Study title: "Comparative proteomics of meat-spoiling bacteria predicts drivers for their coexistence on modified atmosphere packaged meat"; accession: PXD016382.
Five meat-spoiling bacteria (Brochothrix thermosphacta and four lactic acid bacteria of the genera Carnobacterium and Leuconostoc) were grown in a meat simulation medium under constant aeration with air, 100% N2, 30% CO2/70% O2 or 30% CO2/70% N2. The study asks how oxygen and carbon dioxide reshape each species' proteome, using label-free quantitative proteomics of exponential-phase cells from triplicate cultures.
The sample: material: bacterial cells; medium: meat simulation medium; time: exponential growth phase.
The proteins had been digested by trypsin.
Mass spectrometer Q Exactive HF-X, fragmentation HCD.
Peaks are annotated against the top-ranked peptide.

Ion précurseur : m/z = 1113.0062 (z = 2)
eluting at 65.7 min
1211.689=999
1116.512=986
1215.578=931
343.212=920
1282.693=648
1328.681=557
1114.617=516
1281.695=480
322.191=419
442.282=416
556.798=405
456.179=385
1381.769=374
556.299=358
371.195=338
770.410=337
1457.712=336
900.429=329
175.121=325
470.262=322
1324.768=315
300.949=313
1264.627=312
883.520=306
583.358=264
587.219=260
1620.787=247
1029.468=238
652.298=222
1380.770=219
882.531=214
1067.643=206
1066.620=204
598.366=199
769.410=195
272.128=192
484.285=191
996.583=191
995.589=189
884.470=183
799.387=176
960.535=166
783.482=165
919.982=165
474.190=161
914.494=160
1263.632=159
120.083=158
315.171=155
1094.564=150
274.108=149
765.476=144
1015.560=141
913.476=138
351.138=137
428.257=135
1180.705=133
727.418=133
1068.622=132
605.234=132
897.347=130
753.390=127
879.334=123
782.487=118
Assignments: 1116.51 y_9, 1215.58 y_10, 1328.68 y_11, 322.19 y_2, 456.18 b_5-H2O, 1457.71 y_12, 900.43 y_7, 175.12 y_1, 587.22 b_6-H2O, 1620.79 y_13, 1029.47 y_8, 799.39 y_6, 474.19 b_5, 120.08 imm(F), 274.11 SAD internal, 605.23 b_6, 897.35 b_8, 879.33 b_8-H2O
First choice: EASADMYEIVSETFSQDFR (confidence 98%)
Mods: none; Explained intensity: 33%; Bond coverage: 11 of 18; Organism: Leuconostoc gelidum; Measured neutral mass: 2223.998 Da; Order not shown by the fragments: E1-D5, F14-D17